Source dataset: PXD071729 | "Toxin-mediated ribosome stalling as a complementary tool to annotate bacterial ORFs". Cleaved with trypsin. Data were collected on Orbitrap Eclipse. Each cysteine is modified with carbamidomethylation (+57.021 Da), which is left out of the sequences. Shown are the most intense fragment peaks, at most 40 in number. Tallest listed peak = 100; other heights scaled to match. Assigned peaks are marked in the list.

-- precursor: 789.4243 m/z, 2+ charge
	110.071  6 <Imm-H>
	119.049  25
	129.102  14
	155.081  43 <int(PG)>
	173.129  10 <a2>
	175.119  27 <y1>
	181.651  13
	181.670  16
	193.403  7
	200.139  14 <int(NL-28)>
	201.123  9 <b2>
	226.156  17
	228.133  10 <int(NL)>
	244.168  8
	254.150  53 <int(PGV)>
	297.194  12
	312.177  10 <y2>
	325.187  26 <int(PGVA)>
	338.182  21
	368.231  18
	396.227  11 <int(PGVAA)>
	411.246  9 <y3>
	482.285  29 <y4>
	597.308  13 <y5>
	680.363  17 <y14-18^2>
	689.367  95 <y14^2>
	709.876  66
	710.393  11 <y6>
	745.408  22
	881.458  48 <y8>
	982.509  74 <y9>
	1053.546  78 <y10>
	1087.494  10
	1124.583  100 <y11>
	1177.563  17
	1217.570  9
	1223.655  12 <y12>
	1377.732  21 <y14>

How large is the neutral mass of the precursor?
First m/z − 1.00728, then × 2: 1576.834 Da.

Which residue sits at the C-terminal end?
Residue: arginine (R).

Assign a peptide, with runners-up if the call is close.
VTPGVAATGNLDAVHR [99%]

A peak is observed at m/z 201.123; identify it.
m/z: 201.123 | Ion: b2 | Description: the first 2 residues (VT), charge 1+

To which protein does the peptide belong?
Uncharacterized protein Rv2219 (Rv2219, P9WLI1), residues 124 to 139.

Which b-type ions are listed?
b2.

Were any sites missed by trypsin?
The peptide contains none.